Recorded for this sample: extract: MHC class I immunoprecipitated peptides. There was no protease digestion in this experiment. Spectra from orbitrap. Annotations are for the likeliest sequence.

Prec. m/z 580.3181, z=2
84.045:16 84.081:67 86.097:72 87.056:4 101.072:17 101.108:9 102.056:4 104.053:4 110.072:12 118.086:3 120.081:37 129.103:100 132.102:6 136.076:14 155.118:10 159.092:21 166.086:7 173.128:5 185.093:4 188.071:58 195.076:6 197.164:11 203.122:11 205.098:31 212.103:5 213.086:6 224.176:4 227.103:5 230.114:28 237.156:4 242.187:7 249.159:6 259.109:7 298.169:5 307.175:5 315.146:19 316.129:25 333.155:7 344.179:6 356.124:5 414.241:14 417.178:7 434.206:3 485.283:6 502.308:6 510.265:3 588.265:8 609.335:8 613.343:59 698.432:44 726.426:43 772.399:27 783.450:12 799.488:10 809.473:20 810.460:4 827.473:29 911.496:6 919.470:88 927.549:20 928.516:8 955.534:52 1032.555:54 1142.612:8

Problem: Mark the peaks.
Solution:
- 84.045: Imm-Q-NH3
- 86.097: Imm-L/I
- 87.056: Imm-N
- 101.072: Imm-Q
- 159.092: Imm-W
- 205.098: y1
- 298.169: b5-H2O++
- 307.175: b5++
- 315.146: y2-H2O
- 316.129: y2-NH3
- 333.155: y2
- 414.241: b7++
- 417.178: y3-NH3
- 434.206: y3
- 485.283: b4
- 613.343: b5
- 698.432: a6
- 726.426: b6
- 827.473: b7
- 955.534: b8

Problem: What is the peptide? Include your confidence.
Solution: RLNTQITQW
Confidence: firm
Alternative assignments: none

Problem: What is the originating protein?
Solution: ER membrane protein complex subunit 9 (EMC9, Q9Y3B6), residues 190 to 198.

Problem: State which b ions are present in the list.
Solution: b4, b5, b6, b7 and b8.

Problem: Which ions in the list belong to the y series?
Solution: y1, y2 and y3.